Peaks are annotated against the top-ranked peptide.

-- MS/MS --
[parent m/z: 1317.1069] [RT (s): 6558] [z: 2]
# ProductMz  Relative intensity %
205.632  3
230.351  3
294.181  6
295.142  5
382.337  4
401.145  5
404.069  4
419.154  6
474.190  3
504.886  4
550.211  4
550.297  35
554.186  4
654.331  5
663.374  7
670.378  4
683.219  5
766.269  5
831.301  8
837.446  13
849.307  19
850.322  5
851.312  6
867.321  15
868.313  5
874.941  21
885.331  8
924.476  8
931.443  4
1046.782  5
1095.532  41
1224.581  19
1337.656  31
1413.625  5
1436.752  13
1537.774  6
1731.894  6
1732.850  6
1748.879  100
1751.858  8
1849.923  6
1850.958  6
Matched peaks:
294.181,y2
550.297,y5
663.374,y6
837.446,y8
924.476,y9
1095.532,y11
1224.581,y12
1337.656,y13
1436.752,y14
1537.774,y15
1748.879,y18
874.941,y18++
1849.923,y19
885.331,b8
419.154,b4-H2O
766.269,b7-H2O
867.321,b8-H2O
Possible sequences:
#1 EYGSMDTTPGGTVLEGNSSSIGAQFK 90%
Mods: none
Molecular formula: C111H173N29O43S
Precursor error: +1.1 ppm
Matched intensity: 72%
Cleavages seen: 12 of 25
From protein: Mediator of RNA polymerase II transcription subunit 13 (MED13, Q9UHV7)
Taxon: Homo sapiens
Neutral mass: 2632.199 Da

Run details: This sample is of Homo sapiens origin. Conditions of this sample: strain: K562; treatment: none (nuclear proteome); extract: nuclear extract, FASP digest; method: label-free, SAX fractionation; fraction: SAX pH 4. Digestion: trypsin. Fragmentation | HCD.